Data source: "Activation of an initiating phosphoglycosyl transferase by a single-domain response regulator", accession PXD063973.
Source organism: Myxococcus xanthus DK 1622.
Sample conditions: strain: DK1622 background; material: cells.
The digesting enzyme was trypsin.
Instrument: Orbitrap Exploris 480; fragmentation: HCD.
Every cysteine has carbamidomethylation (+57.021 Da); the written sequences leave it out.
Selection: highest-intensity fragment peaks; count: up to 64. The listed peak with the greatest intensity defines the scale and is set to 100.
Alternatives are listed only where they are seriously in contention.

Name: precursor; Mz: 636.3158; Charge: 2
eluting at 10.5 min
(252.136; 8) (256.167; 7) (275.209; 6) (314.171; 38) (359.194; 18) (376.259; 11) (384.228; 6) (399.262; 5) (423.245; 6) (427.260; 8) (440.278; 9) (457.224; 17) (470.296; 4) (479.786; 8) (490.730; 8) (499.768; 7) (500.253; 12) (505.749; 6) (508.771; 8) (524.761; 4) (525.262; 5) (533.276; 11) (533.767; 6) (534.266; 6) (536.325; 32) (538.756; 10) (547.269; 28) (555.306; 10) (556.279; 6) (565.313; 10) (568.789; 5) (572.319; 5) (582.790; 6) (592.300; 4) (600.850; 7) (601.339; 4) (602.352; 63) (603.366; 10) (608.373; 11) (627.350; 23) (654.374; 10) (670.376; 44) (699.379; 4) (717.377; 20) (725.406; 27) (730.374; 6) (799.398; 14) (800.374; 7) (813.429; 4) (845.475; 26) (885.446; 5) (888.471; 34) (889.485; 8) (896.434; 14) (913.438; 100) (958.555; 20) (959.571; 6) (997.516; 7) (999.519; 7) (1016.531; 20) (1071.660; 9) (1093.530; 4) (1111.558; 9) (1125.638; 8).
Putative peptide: IAEREEANPTAA 50%
Observed mass: 1270.617 Da
Identified fragments:
ion	m/z
b3	314.171
y4	359.194
b8++	457.224
b9++	505.749
b10-H2O++	547.269
b10++	556.279
b11-H2O++	582.790
b7	799.398
a8	885.446
b8	913.438
b10-H2O	1093.530
b10	1111.558